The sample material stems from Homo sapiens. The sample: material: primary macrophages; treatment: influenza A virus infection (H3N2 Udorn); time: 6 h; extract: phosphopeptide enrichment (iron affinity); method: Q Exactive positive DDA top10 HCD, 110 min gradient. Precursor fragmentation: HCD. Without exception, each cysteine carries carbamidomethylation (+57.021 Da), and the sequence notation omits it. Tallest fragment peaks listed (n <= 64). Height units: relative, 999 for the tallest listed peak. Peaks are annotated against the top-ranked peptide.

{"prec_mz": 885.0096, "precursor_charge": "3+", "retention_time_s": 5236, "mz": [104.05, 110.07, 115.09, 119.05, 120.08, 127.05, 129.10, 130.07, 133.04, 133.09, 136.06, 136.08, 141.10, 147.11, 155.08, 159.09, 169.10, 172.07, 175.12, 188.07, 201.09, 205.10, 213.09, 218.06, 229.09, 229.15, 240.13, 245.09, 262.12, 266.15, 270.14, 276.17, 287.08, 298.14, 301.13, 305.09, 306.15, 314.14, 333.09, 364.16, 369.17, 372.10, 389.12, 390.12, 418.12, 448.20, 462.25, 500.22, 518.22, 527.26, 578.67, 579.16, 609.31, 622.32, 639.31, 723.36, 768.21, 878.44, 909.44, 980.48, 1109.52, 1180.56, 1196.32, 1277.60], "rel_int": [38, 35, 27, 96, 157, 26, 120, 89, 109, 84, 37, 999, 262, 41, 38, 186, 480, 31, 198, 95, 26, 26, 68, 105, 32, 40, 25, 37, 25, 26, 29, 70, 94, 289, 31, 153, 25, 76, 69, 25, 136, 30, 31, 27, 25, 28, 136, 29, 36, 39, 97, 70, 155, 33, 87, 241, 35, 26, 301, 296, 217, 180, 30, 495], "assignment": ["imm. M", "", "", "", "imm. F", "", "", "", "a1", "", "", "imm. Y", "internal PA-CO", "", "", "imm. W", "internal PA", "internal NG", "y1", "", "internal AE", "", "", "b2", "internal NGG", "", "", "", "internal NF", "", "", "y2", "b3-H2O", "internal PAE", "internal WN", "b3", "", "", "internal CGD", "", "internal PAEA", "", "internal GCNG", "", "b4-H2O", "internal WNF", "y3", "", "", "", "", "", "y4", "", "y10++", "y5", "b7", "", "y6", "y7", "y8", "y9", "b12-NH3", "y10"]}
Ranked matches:
* CGSMCGDGCNGGYPAEAWNFWTR 99%
Modified residues: only the fixed ones; Molecular formula: C111H153N33O36S4; Mass error: +1.2 ppm; Explained intensity: 80%; Backbone bonds with an ion: 13 of 22; Neutral mass: 2652.007 Da; Residues the ladder does not order: C1-G2, M4-D7, G8-Y13